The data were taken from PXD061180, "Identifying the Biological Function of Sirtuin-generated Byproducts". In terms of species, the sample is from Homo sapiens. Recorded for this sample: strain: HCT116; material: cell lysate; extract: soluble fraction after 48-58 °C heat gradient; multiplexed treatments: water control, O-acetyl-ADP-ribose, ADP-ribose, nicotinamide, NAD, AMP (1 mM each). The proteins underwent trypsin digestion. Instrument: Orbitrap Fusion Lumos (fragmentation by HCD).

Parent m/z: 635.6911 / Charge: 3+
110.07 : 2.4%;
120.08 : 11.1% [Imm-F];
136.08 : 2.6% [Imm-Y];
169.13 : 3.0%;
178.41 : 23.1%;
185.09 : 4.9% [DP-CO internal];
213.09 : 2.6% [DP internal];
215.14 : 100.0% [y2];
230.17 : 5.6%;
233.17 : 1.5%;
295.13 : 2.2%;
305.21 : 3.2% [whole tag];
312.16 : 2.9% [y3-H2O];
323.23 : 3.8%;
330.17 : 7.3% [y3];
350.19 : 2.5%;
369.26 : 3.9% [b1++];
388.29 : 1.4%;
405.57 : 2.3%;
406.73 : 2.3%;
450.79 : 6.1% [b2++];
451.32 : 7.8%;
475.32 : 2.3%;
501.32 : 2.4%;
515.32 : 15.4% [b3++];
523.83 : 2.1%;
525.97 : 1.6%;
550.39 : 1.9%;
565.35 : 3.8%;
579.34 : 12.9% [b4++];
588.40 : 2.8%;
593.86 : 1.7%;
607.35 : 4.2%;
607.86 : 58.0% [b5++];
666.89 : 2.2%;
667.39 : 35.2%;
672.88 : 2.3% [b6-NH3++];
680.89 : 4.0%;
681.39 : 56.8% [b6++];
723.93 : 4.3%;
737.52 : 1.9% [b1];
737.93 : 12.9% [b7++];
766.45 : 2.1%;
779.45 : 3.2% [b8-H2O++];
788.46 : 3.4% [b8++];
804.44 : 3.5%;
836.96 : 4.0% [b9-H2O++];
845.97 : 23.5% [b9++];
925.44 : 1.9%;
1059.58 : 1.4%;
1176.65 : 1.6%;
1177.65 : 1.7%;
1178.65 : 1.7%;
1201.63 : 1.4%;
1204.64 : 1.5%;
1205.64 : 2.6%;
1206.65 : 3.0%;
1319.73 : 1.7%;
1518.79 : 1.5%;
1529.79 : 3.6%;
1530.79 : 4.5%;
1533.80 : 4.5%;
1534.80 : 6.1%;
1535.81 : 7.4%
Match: [+304.2071]-K[+304.2071]YEQGFITDPV
Match confidence: high, 99%
Could also be: -
Formula: C76[13C]14H139N15[15N]4O25; Precursor mass error: -1.4 ppm; Matched intensity: 66%; Bond coverage: 9 of 10; Observed mass: 1904.051 Da; Specificity: one end was not made by the enzyme; Residues whose order the peaks leave open: P10-V11